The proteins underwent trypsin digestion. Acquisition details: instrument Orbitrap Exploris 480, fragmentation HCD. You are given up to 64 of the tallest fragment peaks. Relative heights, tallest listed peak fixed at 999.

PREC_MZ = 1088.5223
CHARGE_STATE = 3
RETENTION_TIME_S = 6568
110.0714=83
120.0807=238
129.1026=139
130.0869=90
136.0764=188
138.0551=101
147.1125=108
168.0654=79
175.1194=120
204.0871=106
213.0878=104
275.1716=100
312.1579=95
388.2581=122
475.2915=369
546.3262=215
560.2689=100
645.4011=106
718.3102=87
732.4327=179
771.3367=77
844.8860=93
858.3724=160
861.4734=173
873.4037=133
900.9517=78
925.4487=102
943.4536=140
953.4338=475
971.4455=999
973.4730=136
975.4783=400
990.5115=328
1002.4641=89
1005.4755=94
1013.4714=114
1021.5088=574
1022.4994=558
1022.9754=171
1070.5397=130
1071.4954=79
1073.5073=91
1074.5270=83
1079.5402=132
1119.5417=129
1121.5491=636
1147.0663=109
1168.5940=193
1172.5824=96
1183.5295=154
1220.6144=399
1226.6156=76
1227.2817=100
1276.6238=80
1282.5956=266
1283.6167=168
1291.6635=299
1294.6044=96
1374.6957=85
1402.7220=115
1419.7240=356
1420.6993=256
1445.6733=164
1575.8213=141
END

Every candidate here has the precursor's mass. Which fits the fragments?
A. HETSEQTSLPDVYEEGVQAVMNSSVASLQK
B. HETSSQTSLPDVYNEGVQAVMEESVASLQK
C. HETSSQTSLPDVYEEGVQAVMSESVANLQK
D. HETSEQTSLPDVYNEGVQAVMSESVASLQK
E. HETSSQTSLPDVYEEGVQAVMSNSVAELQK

HETSSQTSLPDVYNEGVQAVMEESVASLQK, option B.

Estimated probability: 99%
Fragment assignments: 110.0714 (imm. H) | 129.1026 (y1-H2O) | 130.0869 (y1-NH3) | 136.0764 (imm. Y) | 147.1125 (y1) | 213.0878 (int. PD) | 275.1716 (y2) | 312.1579 (int. PDV) | 388.2581 (y3) | 475.2915 (y4) | 546.3262 (y5) | 645.4011 (y6) | 718.3102 (int. PDVYNE) | 732.4327 (y7) | 771.3367 (b7) | 844.8860 (b15++) | 858.3724 (b8) | 861.4734 (y8) | 873.4037 (b16++) | 900.9517 (y17-H2O++) | 943.4536 (a9) | 953.4338 (b9-H2O) | 971.4455 (b9) | 973.4730 (y9-NH3) | 990.5115 (y9) | 1013.4714 (b19-H2O++) | 1121.5491 (y10) | 1147.0663 (y21++) | 1183.5295 (b11) | 1220.6144 (y11) | 1282.5956 (b12) | 1291.6635 (y12) | 1402.7220 (y13-NH3) | 1419.7240 (y13) | 1445.6733 (b13) | 1575.8213 (y15)